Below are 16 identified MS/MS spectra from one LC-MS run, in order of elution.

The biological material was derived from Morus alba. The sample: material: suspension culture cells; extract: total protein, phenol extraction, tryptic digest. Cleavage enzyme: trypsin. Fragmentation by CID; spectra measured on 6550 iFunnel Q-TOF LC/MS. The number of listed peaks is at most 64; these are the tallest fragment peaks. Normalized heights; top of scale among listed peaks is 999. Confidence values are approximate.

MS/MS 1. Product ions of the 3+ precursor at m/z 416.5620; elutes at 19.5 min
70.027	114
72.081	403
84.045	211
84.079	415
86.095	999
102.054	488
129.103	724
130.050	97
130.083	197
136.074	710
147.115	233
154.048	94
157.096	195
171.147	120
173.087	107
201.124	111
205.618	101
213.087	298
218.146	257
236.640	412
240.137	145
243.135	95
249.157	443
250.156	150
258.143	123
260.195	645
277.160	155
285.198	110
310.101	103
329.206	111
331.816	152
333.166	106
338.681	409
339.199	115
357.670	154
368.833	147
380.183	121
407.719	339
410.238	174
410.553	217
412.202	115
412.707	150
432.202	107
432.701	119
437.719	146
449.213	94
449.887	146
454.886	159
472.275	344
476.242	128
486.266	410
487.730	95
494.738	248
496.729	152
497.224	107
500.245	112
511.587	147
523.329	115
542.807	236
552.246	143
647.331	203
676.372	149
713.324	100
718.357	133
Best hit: YLKEQNPDIK, 0.90
Intensity explained: 47%
Bonds covered: 5 of 9
Assigned peaks: 84.045 (E-H2O immonium), 86.095 (L/I immonium), 102.054 (E immonium), 129.103 (y1-H2O), 136.074 (Y immonium), 147.115 (y1), 236.640 (y4(2+)), 249.157 (a2), 260.195 (y2), 277.160 (b2), 380.183 (b6-NH3(2+)), 410.553 (precursor-H2O(3+)), 472.275 (y4), 486.266 (y8(2+)), 494.738 (b8(2+)), 500.245 (internal-KEQN), 542.807 (y9(2+))

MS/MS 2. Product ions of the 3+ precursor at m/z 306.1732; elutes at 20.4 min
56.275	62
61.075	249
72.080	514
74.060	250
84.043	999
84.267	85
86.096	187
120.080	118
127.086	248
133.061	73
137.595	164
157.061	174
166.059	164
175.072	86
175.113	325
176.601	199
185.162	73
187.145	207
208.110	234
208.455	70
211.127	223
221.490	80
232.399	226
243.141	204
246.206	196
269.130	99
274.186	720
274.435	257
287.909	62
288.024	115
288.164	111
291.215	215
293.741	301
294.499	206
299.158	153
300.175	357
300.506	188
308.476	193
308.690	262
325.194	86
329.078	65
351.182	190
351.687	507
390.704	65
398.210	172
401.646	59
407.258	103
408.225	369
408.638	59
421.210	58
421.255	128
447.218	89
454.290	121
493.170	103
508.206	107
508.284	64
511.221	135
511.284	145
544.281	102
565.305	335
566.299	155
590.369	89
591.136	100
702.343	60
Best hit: TLHGSFVR, 0.99
Intensity explained: 33%
Bonds covered: 6 of 7
Assigned peaks: 72.080 (V immonium), 74.060 (a1), 86.096 (L/I immonium), 120.080 (F immonium), 137.595 (y2(2+)), 176.601 (b3(2+)), 187.145 (a2), 211.127 (y3(2+)), 274.186 (y2), 351.687 (y6(2+)), 408.225 (y7(2+)), 421.255 (y3), 508.284 (y4), 565.305 (y5)

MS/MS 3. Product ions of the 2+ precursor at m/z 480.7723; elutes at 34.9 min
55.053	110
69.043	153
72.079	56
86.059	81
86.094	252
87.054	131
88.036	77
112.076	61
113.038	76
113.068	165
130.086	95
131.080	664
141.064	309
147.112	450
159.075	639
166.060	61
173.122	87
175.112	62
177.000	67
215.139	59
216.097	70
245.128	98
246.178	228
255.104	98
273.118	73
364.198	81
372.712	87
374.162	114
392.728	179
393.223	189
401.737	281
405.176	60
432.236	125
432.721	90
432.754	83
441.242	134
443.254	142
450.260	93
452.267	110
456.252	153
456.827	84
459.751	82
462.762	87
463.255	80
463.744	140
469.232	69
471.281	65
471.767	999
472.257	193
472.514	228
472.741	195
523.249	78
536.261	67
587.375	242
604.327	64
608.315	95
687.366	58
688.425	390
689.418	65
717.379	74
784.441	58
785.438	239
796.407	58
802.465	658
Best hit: GTNTIDLVK, 0.99
Intensity explained: 67%
Bonds covered: 6 of 8
Assigned peaks: 72.079 (V immonium), 86.094 (L/I immonium), 87.054 (N immonium), 130.086 (y1-NH3), 131.080 (a2), 141.064 (b2-H2O), 147.112 (y1), 159.075 (b2), 215.139 (internal-TI), 216.097 (internal-TN), 245.128 (a3), 246.178 (y2), 255.104 (b3-H2O), 273.118 (b3), 374.162 (b4), 392.728 (y7-H2O(2+)), 393.223 (y7-NH3(2+)), 401.737 (y7(2+)), 443.254 (y8-H2O(2+)), 452.267 (y8(2+)), 469.232 (b5-H2O), 471.767 (precursor-H2O(2+)), 472.257 (precursor-NH3(2+)), 587.375 (y5), 688.425 (y6), 785.438 (y7-NH3), 796.407 (b8-H2O), 802.465 (y7)

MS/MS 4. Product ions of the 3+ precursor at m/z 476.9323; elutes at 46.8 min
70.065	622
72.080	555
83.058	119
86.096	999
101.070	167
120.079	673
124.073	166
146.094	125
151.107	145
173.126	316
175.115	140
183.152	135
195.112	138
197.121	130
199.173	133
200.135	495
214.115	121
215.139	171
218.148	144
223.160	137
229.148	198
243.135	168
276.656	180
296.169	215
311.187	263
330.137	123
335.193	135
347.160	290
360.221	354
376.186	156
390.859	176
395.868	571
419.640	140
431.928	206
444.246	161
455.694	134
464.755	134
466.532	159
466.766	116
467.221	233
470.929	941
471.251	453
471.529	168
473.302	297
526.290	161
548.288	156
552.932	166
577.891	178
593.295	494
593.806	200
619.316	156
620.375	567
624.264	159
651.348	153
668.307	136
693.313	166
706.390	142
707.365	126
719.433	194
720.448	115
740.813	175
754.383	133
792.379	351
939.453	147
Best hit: QGKPSPDVFLAAAK, 0.90
Intensity explained: 46%
Bonds covered: 5 of 13
Assigned peaks: 70.065 (P immonium), 72.080 (V immonium), 86.096 (L/I immonium), 101.070 (a1), 120.079 (F immonium), 214.115 (internal-AAA), 218.148 (y2), 296.169 (b3-H2O), 347.160 (b7-NH3(2+)), 360.221 (y4), 470.929 (precursor-H2O(3+)), 471.251 (precursor-NH3(3+)), 473.302 (y5), 620.375 (y6), 693.313 (b7-NH3), 719.433 (y7), 792.379 (b8-NH3), 939.453 (b9-NH3)

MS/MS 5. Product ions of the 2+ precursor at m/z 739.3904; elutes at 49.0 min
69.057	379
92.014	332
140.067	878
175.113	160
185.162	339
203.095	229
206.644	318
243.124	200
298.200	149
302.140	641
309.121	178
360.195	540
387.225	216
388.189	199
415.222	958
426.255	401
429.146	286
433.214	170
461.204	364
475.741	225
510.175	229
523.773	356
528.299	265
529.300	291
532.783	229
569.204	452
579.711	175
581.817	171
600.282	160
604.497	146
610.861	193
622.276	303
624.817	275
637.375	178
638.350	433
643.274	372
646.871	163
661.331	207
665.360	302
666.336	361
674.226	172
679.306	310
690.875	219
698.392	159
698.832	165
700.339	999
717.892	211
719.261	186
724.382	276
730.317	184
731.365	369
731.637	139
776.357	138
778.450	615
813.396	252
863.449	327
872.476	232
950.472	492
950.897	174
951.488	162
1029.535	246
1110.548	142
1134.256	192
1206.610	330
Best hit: SDVLIHLPNEGQR, 0.99
Intensity explained: 32%
Bonds covered: 7 of 12
Assigned peaks: 302.140 (b3), 360.195 (y3), 387.225 (a4), 415.222 (b4), 475.741 (y8(2+)), 523.773 (y9-NH3(2+)), 528.299 (b5), 638.350 (y11(2+)), 665.360 (b6), 700.339 (y6), 778.450 (b7), 950.472 (y8)

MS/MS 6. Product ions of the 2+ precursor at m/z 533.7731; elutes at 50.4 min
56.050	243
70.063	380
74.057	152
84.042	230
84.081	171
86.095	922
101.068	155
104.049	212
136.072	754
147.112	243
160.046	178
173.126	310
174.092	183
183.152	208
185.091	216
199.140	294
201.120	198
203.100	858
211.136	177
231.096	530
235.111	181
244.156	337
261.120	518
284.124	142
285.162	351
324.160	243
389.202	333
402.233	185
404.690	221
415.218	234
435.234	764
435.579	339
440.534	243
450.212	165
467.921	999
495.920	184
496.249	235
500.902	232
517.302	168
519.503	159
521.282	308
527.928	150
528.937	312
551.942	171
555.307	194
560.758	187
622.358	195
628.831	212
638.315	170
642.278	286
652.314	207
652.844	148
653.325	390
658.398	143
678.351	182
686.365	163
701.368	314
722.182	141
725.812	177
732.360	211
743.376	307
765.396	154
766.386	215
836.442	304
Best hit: TEALMQAFR, 0.99
Intensity explained: 20%
Bonds covered: 4 of 8
Assigned peaks: 86.095 (L/I immonium), 203.100 (a2), 231.096 (b2), 284.124 (b3-H2O), 415.218 (b4), 521.282 (y4), 652.314 (y5), 765.396 (y6), 836.442 (y7)

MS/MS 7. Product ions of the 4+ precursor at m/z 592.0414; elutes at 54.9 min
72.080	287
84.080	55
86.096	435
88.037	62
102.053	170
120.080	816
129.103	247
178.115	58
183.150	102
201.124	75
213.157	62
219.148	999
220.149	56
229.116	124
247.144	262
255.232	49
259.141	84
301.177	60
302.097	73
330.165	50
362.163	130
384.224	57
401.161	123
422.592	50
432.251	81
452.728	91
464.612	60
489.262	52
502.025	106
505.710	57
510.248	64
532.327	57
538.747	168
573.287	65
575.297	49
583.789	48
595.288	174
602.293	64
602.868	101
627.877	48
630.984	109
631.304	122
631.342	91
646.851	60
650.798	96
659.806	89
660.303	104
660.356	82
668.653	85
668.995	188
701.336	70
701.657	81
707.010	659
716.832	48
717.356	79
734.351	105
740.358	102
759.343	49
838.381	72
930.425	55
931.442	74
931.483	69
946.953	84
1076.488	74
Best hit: FVDISKEDLELGDEDEVKER, 0.99
Intensity explained: 62%
Bonds covered: 10 of 19
Assigned peaks: 72.080 (V immonium), 84.080 (K-NH3 immonium), 86.096 (L/I immonium), 102.053 (E immonium), 120.080 (F immonium), 201.124 (internal-IS), 219.148 (a2), 220.149 (a2 M+1), 229.116 (internal-DI), 247.144 (b2), 259.141 (y6(3+)), 302.097 (internal-GDE), 432.251 (y3), 452.728 (y7(2+)), 538.747 (y9(2+)), 595.288 (y10(2+)), 650.798 (y11-H2O(2+)), 659.806 (y11(2+)), 660.303 (y11(2+) M+1), 660.356 (y5), 668.653 (y17(3+)), 707.010 (y18(3+)), 838.381 (y14(2+)), 1076.488 (y9)

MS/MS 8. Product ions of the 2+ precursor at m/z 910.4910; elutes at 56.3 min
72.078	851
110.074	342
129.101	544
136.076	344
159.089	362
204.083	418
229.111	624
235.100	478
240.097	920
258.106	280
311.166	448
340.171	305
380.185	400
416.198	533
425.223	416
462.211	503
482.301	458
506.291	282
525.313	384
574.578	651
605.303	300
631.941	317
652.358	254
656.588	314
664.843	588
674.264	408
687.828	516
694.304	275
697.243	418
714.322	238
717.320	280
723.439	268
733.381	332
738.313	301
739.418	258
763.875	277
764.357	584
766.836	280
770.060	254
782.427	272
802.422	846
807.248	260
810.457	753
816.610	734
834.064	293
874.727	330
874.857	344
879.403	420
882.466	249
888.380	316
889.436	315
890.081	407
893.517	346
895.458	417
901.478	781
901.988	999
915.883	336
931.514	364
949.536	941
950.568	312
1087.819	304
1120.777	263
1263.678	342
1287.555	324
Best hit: EQVEAWKPIVDAVHAK, 0.90
Intensity explained: 21%
Bonds covered: 4 of 15
Assigned peaks: 72.078 (V immonium), 129.101 (y1-H2O), 159.089 (W immonium), 240.097 (b2-H2O), 258.106 (b2), 525.313 (y5), 733.381 (b13(2+)), 901.478 (precursor-H2O(2+)), 931.514 (y9-H2O), 949.536 (y9)

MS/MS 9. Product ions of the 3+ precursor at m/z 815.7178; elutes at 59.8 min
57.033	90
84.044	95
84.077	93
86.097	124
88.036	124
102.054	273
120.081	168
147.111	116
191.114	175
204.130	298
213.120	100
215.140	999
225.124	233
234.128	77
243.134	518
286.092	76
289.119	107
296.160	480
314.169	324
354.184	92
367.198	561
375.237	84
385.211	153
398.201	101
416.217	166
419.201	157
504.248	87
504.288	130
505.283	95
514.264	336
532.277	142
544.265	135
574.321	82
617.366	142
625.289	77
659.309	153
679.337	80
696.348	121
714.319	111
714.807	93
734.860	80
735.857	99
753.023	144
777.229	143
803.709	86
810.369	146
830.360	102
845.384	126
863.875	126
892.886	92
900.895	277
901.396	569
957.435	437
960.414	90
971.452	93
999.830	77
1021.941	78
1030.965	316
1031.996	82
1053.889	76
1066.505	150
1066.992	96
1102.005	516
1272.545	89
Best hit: EIAAFLGQTSHETTGGWDGAPDGK, 0.90
Intensity explained: 68%
Bonds covered: 11 of 23
Assigned peaks: 84.044 (E-H2O immonium), 86.097 (L/I immonium), 102.054 (a1), 120.081 (F immonium), 147.111 (y1), 215.140 (a2), 225.124 (b2-H2O), 243.134 (b2), 296.160 (b3-H2O), 314.169 (b3), 367.198 (b4-H2O), 385.211 (b4), 398.201 (y4-H2O), 416.217 (y4), 514.264 (b5-H2O), 532.277 (b5), 544.265 (y6), 659.309 (y7), 714.319 (y14(2+)), 734.860 (b14-H2O(2+)), 845.384 (y8), 863.875 (y17-NH3(2+)), 900.895 (y18(2+)), 901.396 (y18(2+) M+1), 957.435 (y19(2+)), 971.452 (b19-NH3(2+)), 1030.965 (y20(2+)), 1066.505 (y21(2+)), 1102.005 (y22(2+)), 1272.545 (y13-H2O)

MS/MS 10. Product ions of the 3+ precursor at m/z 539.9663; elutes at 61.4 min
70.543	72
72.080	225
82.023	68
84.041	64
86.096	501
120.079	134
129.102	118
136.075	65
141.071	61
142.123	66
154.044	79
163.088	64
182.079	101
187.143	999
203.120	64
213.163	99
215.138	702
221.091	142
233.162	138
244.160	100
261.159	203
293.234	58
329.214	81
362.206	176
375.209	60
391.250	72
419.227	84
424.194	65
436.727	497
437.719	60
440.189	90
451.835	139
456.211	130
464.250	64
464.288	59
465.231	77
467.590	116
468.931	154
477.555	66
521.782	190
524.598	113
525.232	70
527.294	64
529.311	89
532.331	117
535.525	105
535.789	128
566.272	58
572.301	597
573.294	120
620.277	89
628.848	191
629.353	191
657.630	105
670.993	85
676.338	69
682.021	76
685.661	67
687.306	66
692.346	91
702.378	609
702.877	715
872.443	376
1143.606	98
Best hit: TIFITGLPEDVKER, 0.90
Intensity explained: 63%
Bonds covered: 5 of 13
Assigned peaks: 72.080 (V immonium), 86.096 (L/I immonium), 120.079 (F immonium), 187.143 (a2), 215.138 (b2), 233.162 (internal-IF-CO), 261.159 (internal-IF), 362.206 (b3), 419.227 (internal-FITG), 436.727 (y7(2+)), 521.782 (y9(2+)), 572.301 (y10(2+)), 628.848 (y11(2+)), 629.353 (y11(2+) M+1), 702.378 (y12(2+)), 702.877 (y12(2+) M+1), 872.443 (y7), 1143.606 (y10)

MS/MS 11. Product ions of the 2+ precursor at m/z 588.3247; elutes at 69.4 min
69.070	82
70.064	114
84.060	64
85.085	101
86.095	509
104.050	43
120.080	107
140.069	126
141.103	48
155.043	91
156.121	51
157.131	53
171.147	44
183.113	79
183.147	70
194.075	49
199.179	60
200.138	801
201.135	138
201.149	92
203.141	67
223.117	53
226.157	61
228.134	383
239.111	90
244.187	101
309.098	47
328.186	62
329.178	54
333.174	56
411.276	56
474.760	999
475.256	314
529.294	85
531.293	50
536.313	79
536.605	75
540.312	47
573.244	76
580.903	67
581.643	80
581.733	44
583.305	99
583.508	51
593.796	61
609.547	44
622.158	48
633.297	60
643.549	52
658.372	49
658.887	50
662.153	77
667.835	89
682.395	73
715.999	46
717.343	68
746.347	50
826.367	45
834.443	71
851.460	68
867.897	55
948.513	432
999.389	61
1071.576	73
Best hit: NLPIDITFSR, 0.85 or anything else, 0.15
Intensity explained: 46%
Bonds covered: 2 of 9
Assigned peaks: 70.064 (P immonium), 86.095 (L/I immonium), 120.080 (F immonium), 200.138 (a2), 228.134 (b2), 474.760 (y8(2+)), 851.460 (y7), 948.513 (y8)

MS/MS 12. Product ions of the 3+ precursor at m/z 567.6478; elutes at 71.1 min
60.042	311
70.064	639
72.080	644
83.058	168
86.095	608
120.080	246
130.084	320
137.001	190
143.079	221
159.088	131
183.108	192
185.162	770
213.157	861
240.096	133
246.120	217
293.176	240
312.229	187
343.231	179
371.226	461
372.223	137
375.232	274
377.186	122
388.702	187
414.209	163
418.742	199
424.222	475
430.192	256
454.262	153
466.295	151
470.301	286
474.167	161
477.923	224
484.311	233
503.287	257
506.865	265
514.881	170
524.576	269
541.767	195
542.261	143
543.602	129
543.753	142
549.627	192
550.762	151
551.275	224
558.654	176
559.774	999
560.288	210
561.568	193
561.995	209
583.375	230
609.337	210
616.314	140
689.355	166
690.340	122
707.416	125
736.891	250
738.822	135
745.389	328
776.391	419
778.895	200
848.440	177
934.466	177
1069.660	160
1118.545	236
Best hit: VLVTGLPSSASWQDLK, 0.99
Intensity explained: 50%
Bonds covered: 9 of 15
Assigned peaks: 70.064 (P immonium), 72.080 (V immonium), 86.095 (L/I immonium), 185.162 (a2), 213.157 (b2), 312.229 (b3), 371.226 (internal-LVTG), 388.702 (y6(2+)), 424.222 (y7(2+)), 430.192 (internal-PSSAS), 470.301 (b5), 503.287 (y4), 550.762 (y10-H2O(2+)), 551.275 (y10-NH3(2+)), 559.774 (y10(2+)), 583.375 (b6), 616.314 (y11(2+)), 689.355 (y5), 776.391 (y6), 934.466 (y8), 1118.545 (y10)

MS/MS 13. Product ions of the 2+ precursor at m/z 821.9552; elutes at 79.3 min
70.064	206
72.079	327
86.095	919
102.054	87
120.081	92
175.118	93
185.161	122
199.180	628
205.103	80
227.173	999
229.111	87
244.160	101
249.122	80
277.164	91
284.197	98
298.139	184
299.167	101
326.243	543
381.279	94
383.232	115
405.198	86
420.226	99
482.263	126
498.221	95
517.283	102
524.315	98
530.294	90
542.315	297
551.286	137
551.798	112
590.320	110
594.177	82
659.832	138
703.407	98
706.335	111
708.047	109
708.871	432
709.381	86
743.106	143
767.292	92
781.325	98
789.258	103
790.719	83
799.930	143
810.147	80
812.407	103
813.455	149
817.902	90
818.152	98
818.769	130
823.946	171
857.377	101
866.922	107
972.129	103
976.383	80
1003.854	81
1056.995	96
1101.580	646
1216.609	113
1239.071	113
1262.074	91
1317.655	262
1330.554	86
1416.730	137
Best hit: IIVTDPDSVLNSLTR, 0.99
Intensity explained: 55%
Bonds covered: 7 of 14
Assigned peaks: 70.064 (P immonium), 72.079 (V immonium), 86.095 (L/I immonium), 175.118 (y1), 199.180 (a2), 227.173 (b2), 326.243 (b3), 524.315 (b5-H2O), 542.315 (b5), 551.286 (y10(2+)), 590.320 (y5), 703.407 (y6), 708.871 (y13(2+)), 1101.580 (y10), 1216.609 (y11), 1317.655 (y12), 1416.730 (y13)

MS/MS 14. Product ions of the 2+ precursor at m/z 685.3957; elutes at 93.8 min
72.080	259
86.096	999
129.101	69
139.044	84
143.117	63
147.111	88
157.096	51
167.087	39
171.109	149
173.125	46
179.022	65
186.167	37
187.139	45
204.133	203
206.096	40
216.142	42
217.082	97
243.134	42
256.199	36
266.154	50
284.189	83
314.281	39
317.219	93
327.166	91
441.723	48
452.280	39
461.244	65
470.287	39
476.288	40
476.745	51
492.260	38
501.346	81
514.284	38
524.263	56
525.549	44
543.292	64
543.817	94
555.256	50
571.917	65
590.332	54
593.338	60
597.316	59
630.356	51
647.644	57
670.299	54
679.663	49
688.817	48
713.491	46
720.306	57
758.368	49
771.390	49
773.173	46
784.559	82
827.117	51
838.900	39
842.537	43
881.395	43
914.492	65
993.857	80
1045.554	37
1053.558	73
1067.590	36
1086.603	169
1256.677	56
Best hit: LGIDEELVALLGK, 0.90
Intensity explained: 43%
Bonds covered: 7 of 12
Assigned peaks: 72.080 (V immonium), 86.096 (L/I immonium), 129.101 (y1-H2O), 143.117 (a2), 147.111 (y1), 204.133 (y2), 243.134 (internal-EL), 256.199 (a3), 317.219 (y3), 501.346 (y5), 713.491 (y7), 842.537 (y8), 1086.603 (y10)

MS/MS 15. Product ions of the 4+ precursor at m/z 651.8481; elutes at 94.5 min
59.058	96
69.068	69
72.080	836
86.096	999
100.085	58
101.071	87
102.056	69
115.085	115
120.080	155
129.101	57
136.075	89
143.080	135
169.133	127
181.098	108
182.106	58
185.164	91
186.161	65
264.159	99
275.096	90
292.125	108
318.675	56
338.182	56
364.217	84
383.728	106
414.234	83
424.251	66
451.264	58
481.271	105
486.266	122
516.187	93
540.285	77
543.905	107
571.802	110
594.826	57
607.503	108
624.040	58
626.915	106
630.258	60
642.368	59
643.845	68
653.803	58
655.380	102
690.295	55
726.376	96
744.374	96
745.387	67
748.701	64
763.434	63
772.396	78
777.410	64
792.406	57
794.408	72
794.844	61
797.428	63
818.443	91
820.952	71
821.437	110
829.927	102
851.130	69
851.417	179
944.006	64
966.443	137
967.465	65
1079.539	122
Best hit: AAISALQYQPVVNAVIDGDDIIYR, 0.90
Intensity explained: 49%
Bonds covered: 11 of 23
Assigned peaks: 72.080 (V immonium), 86.096 (L/I immonium), 101.071 (Q immonium), 115.085 (a2), 136.075 (Y immonium), 143.080 (b2), 338.182 (y2), 414.234 (b5), 451.264 (y3), 655.380 (b7), 772.396 (y14-H2O(2+)), 794.408 (y6), 818.443 (b8), 820.952 (y15-H2O(2+)), 821.437 (y15-NH3(2+)), 829.927 (y15(2+)), 851.417 (y7), 966.443 (y8), 1079.539 (y9)

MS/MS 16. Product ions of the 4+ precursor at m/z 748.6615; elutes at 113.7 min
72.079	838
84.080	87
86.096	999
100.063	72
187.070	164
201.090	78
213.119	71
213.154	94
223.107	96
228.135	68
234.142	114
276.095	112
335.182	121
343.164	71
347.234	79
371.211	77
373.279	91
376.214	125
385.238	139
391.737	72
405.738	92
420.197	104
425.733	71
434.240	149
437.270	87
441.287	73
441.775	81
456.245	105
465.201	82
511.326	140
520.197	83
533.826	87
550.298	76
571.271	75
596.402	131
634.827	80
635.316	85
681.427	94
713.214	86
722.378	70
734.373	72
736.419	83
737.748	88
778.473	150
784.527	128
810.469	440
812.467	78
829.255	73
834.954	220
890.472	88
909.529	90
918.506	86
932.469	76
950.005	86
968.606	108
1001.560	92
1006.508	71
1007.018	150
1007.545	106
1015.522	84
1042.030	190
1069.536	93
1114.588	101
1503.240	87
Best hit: KPTAIIGEVADDLNLDLVVISMEAIHSK, 0.90
Intensity explained: 50%
Bonds covered: 10 of 27
Assigned peaks: 72.079 (V immonium), 84.080 (K-NH3 immonium), 86.096 (L/I immonium), 187.070 (internal-GE), 228.135 (internal-LN), 234.142 (y2), 371.211 (y3), 405.738 (b8(2+)), 456.245 (internal-DLNL), 511.326 (b5), 681.427 (b7), 810.469 (b8), 834.954 (y15(2+)), 909.529 (b9), 1006.508 (y18(2+)), 1007.018 (y18(2+) M+1), 1015.522 (y9), 1042.030 (y19(2+)), 1114.588 (y10)